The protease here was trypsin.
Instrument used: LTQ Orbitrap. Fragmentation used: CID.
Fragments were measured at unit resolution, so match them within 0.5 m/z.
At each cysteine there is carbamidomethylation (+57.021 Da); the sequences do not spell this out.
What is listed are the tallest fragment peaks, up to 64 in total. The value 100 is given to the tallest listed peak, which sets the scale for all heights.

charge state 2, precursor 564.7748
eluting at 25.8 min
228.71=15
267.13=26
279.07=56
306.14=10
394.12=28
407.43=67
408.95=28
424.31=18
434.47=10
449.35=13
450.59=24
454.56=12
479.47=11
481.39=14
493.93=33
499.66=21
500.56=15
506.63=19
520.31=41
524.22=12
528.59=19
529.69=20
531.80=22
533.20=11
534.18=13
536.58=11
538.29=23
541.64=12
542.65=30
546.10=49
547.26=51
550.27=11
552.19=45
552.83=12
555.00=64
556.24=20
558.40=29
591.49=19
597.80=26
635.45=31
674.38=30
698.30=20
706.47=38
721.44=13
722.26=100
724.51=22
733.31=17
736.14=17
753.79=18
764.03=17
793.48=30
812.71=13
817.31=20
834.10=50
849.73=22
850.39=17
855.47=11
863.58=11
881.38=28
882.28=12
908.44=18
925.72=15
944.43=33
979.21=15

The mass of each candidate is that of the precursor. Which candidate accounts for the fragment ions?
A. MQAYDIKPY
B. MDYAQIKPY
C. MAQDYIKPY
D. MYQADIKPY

Select D (MYQADIKPY). For the b and y ions, the match counts are 8 for A, 8 for B, 6 for C and 10 for D.

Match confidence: firm
Peak assignments: b6 (722.26), y3 (407.43), y2 (279.07), y4 (520.31), y6 (706.47), y5 (635.45), a2 (267.13), b7 (850.39)